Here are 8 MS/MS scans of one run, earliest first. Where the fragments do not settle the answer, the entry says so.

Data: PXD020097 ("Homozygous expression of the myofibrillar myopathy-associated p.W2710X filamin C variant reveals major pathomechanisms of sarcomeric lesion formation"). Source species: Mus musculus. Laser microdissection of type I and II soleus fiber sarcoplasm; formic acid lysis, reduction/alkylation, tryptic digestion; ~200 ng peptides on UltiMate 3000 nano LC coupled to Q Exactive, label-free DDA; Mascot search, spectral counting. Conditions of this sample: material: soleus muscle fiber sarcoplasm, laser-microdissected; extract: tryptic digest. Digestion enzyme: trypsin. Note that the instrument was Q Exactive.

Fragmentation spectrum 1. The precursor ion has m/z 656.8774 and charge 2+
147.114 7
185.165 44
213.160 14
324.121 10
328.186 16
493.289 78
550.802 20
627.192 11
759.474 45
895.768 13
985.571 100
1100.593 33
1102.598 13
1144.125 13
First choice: VLDPEGK[Formyl]GTIKK (25%); VLDPEGKGTIK[Formyl]K (10%); something unlisted (65%)
The site of the modification is ambiguous.
Peak labels for the leading candidate: [(147.11, "y1"), (185.17, "a2"), (213.16, "b2"), (328.19, "b3"), (493.29, "y9^2+"), (550.80, "y10^2+"), (759.47, "y7"), (985.57, "y9"), (1100.59, "y10")]

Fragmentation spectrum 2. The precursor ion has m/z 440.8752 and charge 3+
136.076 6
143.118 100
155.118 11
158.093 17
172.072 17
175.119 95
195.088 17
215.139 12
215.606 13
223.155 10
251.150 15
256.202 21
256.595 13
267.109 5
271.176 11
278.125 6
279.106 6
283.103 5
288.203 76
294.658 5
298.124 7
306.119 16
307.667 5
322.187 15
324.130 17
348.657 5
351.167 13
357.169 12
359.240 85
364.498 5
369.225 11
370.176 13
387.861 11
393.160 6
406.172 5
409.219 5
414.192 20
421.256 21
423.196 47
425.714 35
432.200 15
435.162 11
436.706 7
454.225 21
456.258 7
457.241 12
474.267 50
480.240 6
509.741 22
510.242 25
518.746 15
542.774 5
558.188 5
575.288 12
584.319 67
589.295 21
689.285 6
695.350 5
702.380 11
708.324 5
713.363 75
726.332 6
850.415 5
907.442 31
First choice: DTQLHLDDALR with an aluminium ion in place of three protons (+23.958 Da) (unlocalised) (90%)
Peak labels: [(158.09, "y1-17"), (175.12, "y1"), (271.18, "y2-17"), (288.20, "y2"), (298.12, "y5-18^2+"), (359.24, "y3"), (423.20, "y7-18^2+"), (432.20, "y7^2+"), (456.26, "y4-18"), (457.24, "y4-17"), (474.27, "y4"), (708.32, "y6-18"), (726.33, "y6")]

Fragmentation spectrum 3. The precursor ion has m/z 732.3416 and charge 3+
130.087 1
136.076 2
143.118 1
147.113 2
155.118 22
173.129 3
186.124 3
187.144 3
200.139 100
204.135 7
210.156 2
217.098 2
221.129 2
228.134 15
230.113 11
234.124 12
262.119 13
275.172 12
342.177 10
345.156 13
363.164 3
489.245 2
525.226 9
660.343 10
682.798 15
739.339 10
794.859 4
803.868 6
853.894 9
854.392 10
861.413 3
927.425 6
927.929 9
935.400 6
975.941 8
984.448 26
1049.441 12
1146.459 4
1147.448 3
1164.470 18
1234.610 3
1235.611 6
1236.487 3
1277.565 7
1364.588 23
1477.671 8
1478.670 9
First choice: [Carbamidomethyl]-GINFTQLSIDNC[Carbamidomethyl]DRNDAGK (70%); something unlisted (30%)
Peak labels: [(130.09, "y1-17"), (147.11, "y1"), (186.12, "y2-18"), (200.14, "a2"), (204.14, "y2"), (228.13, "b2"), (230.11, "internal-TQ"), (234.12, "internal-NF-28"), (262.12, "internal-NF"), (275.17, "y3"), (342.18, "b3"), (345.16, "internal-NFT-18"), (363.16, "internal-NFT"), (489.25, "b4"), (525.23, "y9^2+"), (660.34, "y6"), (682.80, "y12^2+"), (739.34, "y13^2+"), (794.86, "y14-17^2+"), (853.89, "y15^2+"), (854.39, "y15^2+ 13C"), (927.43, "y16^2+"), (927.93, "y16^2+ 13C"), (935.40, "y8"), (975.94, "y17-17^2+"), (984.45, "y17^2+"), (1049.44, "y9"), (1146.46, "y10-18"), (1147.45, "y10-17"), (1164.47, "y10"), (1277.57, "y11"), (1364.59, "y12"), (1477.67, "y13"), (1478.67, "y13 13C")]

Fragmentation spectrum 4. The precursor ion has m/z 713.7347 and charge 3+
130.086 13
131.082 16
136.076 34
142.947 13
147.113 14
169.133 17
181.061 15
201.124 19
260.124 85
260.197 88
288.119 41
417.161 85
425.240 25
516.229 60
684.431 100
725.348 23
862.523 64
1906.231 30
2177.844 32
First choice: [Carbamidomethyl]-TEEVVVKEDLQKPVLDLK (40%); something unlisted (60%)
Peak labels: [(130.09, "y1-17"), (131.08, "a1"), (147.11, "y1"), (260.12, "a2"), (260.20, "y2"), (288.12, "b2"), (417.16, "b3"), (425.24, "internal-PVLD"), (516.23, "b4"), (684.43, "y6")]

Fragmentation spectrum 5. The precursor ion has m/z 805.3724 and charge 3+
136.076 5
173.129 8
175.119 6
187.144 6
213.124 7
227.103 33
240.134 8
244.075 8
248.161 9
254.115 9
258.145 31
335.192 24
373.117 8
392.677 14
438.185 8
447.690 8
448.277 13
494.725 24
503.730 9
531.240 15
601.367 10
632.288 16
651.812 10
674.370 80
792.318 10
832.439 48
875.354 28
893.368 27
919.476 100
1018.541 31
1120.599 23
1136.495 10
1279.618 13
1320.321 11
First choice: [Carbamidomethyl]-VTTGDTC[Carbamidomethyl]TLEC[Carbamidomethyl]TVSGTPELSTK (75%); something unlisted (25%)
Peak labels: [(227.10, "internal-PE"), (240.13, "b2-18"), (248.16, "y2"), (258.15, "b2"), (335.19, "y3"), (448.28, "y4"), (531.24, "b5"), (632.29, "b6"), (674.37, "y6"), (792.32, "b7"), (832.44, "y8"), (875.35, "b8-18"), (893.37, "b8"), (919.48, "y9"), (1018.54, "y10"), (1279.62, "y12")]

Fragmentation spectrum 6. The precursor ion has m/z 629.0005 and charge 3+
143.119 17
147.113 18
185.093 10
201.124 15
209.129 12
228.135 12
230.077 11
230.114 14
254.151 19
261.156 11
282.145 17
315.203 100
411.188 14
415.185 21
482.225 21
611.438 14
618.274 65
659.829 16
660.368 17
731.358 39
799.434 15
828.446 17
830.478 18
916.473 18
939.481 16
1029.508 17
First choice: [Carbamidomethyl]-ATSTAELVVQGEEVVPAK (40%); something unlisted (60%)
Peak labels: [(147.11, "y1"), (201.12, "y2-17"), (228.14, "internal-VQ"), (230.11, "b2"), (315.20, "y3"), (415.19, "internal-GEEV"), (618.27, "b6"), (731.36, "b7"), (828.45, "y8"), (939.48, "y9-17")]

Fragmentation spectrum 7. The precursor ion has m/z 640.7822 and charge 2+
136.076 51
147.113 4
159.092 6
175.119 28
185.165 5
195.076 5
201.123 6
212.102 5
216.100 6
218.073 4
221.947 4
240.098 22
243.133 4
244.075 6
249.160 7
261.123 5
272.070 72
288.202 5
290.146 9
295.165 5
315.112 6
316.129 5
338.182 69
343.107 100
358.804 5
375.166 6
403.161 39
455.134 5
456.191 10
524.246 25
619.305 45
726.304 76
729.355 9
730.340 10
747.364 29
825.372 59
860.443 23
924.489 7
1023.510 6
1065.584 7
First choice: C[Carbamidomethyl]Q[Ammonia-loss]ALVSDADYR (75%); something unlisted (25%)
Peak labels: [(136.08, "Imm-Y"), (175.12, "y1"), (244.08, "a2"), (272.07, "b2"), (315.11, "a3"), (338.18, "y2"), (343.11, "b3"), (456.19, "b4"), (524.25, "y4"), (726.30, "y6"), (825.37, "y7")]

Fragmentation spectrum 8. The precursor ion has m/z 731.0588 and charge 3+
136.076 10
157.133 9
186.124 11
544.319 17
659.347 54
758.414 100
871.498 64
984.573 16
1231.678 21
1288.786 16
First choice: AIIDNTESYSLLIVDK[Formyl]VNR (40%); something unlisted (60%)
Peak labels: [(136.08, "Imm-Y"), (157.13, "a2"), (544.32, "y4"), (659.35, "y5"), (758.41, "y6"), (871.50, "y7"), (984.57, "y8")]